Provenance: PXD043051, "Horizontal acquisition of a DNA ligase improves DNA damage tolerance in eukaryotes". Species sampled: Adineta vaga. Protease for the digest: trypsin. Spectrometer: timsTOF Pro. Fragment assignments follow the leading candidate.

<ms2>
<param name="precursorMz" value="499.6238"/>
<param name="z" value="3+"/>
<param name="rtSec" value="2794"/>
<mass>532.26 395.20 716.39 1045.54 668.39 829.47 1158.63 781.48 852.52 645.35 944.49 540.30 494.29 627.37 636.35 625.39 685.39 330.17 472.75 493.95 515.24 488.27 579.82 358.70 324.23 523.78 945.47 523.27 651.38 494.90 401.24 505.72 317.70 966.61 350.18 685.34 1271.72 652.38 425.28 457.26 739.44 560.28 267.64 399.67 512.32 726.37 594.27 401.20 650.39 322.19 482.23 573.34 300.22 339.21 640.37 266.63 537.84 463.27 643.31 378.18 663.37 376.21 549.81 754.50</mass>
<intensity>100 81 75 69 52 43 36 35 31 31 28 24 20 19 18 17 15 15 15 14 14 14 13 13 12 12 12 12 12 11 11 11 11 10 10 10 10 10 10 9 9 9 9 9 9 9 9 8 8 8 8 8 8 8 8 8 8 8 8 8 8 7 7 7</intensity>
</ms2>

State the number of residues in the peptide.
It contains 13 residues.

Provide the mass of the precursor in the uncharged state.
Using (m/z − 1.00728) × 3, the mass is 1495.850 Da.

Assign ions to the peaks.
{"266.63": "y(4)(2+)", "330.17": "internal ITD", "350.18": "y(6)-NH3(2+)", "358.70": "y(6)(2+)", "378.18": "y(3)-NH3", "395.20": "y(3)", "401.20": "internal TDLA", "425.28": "internal PLIT", "472.75": "y(8)(2+)", "493.95": "precursor-NH3(3+)", "494.29": "precursor-NH3(3+)+i", "515.24": "y(4)-NH3", "523.27": "y(9)(2+)", "532.26": "y(4)", "540.30": "internal PLITD", "579.82": "y(10)(2+)", "636.35": "y(11)(2+)", "645.35": "y(5)", "650.39": "b(6)-H2O", "651.38": "b(6)-NH3", "668.39": "b(6)", "716.39": "y(6)", "781.48": "b(7)", "829.47": "y(7)", "852.52": "b(8)", "944.49": "y(8)", "1045.54": "y(9)", "1158.63": "y(10)", "1271.72": "y(11)"}

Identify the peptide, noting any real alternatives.
1. KPLITDLALHYGR 99%

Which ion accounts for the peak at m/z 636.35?
The signal at m/z 636.35 is annotated y(11)(2+): the last 11 residues (LITDLALHYGR), charge 2+.